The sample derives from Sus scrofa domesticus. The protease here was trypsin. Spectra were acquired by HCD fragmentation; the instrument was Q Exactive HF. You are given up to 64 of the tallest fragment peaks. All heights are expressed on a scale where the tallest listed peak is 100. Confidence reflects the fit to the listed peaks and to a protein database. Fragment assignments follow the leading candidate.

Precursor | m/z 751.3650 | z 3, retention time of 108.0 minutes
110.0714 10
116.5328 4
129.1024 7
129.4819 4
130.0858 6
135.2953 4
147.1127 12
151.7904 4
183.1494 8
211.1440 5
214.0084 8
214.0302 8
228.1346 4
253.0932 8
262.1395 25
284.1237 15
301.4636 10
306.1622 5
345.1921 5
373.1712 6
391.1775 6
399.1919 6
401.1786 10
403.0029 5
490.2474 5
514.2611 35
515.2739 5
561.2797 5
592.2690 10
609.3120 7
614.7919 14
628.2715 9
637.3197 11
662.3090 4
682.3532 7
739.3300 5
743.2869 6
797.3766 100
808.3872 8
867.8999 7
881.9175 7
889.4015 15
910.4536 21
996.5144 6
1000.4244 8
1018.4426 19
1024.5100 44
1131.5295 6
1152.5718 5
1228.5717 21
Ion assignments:
b7	797.3766
b9	1024.5100
b4	514.2611
y2	262.1395
b8	910.4536
y10	1228.5717
y8	1018.4426
int. PAD	284.1237
y7	889.4015
y10(2+)	614.7919
y1	147.1127
y5	637.3197
Imm-H	110.0714
b3	401.1786
int. PLEHD	592.2690
int. HD	253.0932
b14(2+)	808.3872
int. LP-28	183.1494
y8-18	1000.4244
b6	682.3532
b15(2+)	881.9175
y1-18	129.1024
b11-17(2+)	609.3120
y9	1131.5295
y1-17	130.0858
a9	996.5144
y3	391.1775
y3-18	373.1712
b7(2+)	399.1919
int. LP	211.1440
b5(2+)	306.1622
y4	490.2474
b10(2+)	561.2797
int. LN	228.1346
First choice: RDELPADLNPLEHDFVEDK (0.99)
Mods: none
Elemental formula: C98H150N26O35
Matched intensity: 84%
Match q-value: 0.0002